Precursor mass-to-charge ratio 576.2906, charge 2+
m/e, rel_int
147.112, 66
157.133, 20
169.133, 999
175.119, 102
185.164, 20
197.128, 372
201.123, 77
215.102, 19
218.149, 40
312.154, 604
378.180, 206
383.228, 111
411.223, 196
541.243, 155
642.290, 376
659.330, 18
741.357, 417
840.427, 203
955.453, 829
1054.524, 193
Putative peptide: PVDVVTYC(cam)AK
Certainty: 0.99
Runners-up: -
Chemical formula: C51H82N12O16S; Calculated monoisotopic mass: 1150.5692 Da; Intensity explained: 97%; Bonds covered: 9 of 9; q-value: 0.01; Neutral mass: 1150.567 Da; Residues whose order the peaks leave open: none
Matched peaks: 169.133 [a2], 955.453 [y8], 312.154 [b3], 741.357 [y6], 642.290 [y5], 197.128 [b2], 378.180 [y3], 840.427 [y7], 411.223 [b4], 1054.524 [y9], 541.243 [y4], 383.228 [a4], 201.123 [y2-NH3], 147.112 [y1], 218.149 [y2], 215.102 [internal VD]

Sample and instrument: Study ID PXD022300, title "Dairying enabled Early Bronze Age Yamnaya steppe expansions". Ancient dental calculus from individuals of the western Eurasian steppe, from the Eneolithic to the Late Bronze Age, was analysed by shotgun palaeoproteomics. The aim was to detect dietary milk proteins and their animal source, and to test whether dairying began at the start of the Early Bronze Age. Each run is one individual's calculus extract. Sample conditions: organism: Homo sapiens; material: dental calculus (ancient). The digest was prepared with trypsin. These spectra were measured on Q Exactive HF.